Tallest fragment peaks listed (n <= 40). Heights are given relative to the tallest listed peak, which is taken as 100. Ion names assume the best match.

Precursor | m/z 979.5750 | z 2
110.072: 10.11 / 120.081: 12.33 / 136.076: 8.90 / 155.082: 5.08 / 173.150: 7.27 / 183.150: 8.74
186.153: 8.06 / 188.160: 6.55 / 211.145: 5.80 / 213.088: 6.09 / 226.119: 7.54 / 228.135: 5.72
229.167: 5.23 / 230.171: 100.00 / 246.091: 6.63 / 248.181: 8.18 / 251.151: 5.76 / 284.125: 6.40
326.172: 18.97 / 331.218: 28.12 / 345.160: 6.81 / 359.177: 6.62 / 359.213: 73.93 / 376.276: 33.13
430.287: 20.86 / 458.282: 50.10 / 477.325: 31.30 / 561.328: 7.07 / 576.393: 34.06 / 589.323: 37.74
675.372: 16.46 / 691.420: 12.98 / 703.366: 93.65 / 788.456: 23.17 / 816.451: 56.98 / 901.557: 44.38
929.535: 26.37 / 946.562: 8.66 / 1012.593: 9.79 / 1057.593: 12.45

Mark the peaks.
y1 +K[TMT6plex] 376.28, y2 +T 477.33, y3 +V 576.39, y4 +N[Deamidated] 691.42, y6 +PL 901.56, b1 +[TMT6plex]-E 359.21, b2 +V 458.28, b3 +M 589.32, b4 +N 703.37, b5 +L 816.45, b6 +L 929.54, b7 +Q 1057.59, y7-NH3 1012.59, a1 331.22, a2 430.29, a3 561.33, a4 675.37, a5 788.46, int PL-CO 183.15, int PL 211.15, int QP 226.12, int NL 228.14, int MN 246.09, int PLN[Deamidated] 326.17, int VMN 345.16, int MNL 359.18, cleaved tag 230.17

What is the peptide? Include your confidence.
[TMT6plex]-EVMNLLQPLN[Deamidated]VTK[TMT6plex] - very strong, 99%

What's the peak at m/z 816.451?
That peak, m/z 816.451, is b5: the first 5 residues (EVMNL), charge 1+.